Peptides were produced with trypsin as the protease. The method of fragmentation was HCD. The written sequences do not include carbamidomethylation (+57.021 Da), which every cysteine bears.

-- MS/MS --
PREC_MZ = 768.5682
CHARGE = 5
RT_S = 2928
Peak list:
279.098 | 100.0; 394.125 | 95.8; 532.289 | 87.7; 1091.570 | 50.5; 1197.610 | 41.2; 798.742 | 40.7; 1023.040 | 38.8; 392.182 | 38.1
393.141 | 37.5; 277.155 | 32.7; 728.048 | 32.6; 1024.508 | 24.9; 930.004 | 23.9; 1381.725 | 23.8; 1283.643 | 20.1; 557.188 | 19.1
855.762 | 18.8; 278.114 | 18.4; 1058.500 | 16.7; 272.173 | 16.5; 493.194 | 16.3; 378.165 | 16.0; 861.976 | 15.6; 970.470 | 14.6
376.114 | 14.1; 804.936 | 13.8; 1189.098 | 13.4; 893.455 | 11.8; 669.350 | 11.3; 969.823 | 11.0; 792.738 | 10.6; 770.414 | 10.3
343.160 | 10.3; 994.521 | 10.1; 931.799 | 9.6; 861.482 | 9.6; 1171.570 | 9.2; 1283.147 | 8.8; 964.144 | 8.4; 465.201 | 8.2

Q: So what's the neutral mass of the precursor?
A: First m/z − 1.00728, then × 5: 3837.805 Da.

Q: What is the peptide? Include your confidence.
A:
- IYDYDVYNDLGNPDHGEHLARPILGGSSTHPYPR: almost certain, 99%

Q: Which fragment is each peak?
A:
272.173  y2
532.289  y4
669.350  y5
1058.500  y10
1381.725  y13
804.936  y15^2
861.482  y16^2
930.004  y17^2
994.521  y18^2
1023.040  y19^2
1091.570  y20^2
728.048  y20^3
1197.610  y22^2
798.742  y22^3
1283.147  y24^2
855.762  y24^3
893.455  y25^3
931.799  y26^3
969.823  y27^3
277.155  b2
392.182  b3
1189.098  y22-NH3^2
278.114  int(YN)
279.098  int(YD)
343.160  int(NDL)
378.165  int(YDV)
393.141  int(YND)
394.125  int(DYD)
493.194  int(DYDV)
557.188  int(YDYD)
861.976  y16^2+i
1283.643  y24^2+i

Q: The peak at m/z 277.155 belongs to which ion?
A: m/z 277.155 = b2; the first 2 residues (IY), charge 1+.

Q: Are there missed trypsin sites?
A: It has none.

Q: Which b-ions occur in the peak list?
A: b2 and b3.